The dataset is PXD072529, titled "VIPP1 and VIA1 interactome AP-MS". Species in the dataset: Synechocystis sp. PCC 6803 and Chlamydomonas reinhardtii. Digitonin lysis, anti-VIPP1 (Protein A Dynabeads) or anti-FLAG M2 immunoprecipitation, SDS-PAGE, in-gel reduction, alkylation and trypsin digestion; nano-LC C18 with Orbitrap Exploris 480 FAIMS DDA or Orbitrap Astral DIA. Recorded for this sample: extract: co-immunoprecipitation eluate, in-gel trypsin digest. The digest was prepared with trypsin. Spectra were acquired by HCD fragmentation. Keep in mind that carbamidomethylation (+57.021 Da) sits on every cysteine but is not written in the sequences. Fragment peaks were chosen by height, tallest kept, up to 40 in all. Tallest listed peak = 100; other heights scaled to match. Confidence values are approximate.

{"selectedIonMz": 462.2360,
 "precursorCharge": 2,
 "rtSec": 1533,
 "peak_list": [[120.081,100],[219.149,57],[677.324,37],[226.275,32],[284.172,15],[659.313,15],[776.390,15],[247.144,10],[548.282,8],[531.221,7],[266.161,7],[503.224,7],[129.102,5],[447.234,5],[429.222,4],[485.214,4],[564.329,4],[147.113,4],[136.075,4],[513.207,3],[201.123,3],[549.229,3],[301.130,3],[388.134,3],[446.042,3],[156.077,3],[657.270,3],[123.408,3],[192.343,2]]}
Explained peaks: 147.113 y(1) | 284.172 y(2) | 447.234 y(3) | 548.282 y(4) | 677.324 y(5) | 776.390 y(6) | 247.144 b(2) | 129.102 y(1)-H2O | 266.161 y(2)-H2O | 429.222 y(3)-H2O | 659.313 y(5)-H2O | 219.149 a(2) | 301.130 internal-YH | 531.221 internal-ETYH | 120.081 immonium F | 136.075 immonium Y
Ranked matches:
- FVETYHK (confident)
Chemical formula: C44H62N10O12 | Calculated monoisotopic mass: 922.4549 Da | Matched intensity: 80% | Backbone bonds with an ion: 6 of 6 | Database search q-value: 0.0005 | Neutral mass: 922.457 Da | Stretches of unproven order: none